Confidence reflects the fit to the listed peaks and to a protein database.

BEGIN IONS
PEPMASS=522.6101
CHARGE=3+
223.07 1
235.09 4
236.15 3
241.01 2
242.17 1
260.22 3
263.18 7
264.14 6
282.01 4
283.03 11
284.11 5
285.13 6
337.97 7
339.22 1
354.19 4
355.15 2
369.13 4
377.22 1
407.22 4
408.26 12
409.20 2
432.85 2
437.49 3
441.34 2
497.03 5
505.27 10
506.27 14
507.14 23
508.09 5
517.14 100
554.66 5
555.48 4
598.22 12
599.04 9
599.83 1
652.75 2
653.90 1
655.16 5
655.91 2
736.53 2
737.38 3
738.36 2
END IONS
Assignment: EEISDQKPIEHIK
ID confidence: very high
Other possibilities: none
Molecular formula: C68H112N18O24; Explained intensity: 12%; Backbone bonds with an ion: 3 of 12; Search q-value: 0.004; Protein's organism: Saccharomyces cerevisiae; Measured neutral mass: 1564.808 Da
Peaks accounted for:
- 598.22: y10^2+
- 283.03: y7-H2O^3+
- 497.03: y8^2+
- 354.19: b3-H2O
- 260.22: y2

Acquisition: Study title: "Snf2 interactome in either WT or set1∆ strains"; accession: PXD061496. The sample under study is from Saccharomyces cerevisiae. Proteolytic enzyme: trypsin. Tandem mass spectra were obtained on Orbitrap Fusion. Low-resolution MS/MS; allow 0.5 m/z on fragment masses.